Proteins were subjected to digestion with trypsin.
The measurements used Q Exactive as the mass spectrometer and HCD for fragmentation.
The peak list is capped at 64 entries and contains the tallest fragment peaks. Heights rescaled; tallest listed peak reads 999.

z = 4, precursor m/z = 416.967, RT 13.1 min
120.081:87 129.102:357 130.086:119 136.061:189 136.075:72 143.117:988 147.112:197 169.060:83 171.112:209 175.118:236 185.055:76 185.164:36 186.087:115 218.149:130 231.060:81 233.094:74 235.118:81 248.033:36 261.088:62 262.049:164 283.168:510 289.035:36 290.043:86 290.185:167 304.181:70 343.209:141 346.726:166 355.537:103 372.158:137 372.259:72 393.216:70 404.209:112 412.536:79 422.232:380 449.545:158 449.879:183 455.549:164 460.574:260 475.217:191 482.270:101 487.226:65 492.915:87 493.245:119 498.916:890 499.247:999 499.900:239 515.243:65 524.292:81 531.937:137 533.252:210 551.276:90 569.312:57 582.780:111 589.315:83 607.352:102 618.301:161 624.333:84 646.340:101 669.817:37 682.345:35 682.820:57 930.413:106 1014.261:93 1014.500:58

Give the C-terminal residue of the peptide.
R, that is, arginine.

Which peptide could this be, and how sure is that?
  AVDDAETRLEPHRR, high, 95%

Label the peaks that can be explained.
175.118 is y1; 283.168 is y4 2+; 355.537 is y8 3+; 422.232 is y10 3+; 460.574 is y11 3+; 498.916 is y12 3+; 531.937 is y13 3+; 171.112 is b2; 524.292 is y8-NH3 2+; 624.333 is y10-NH3 2+; 143.117 is a2; 499.247 is y12 3+ iso1

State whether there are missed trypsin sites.
2 left uncut: after R8 and R13.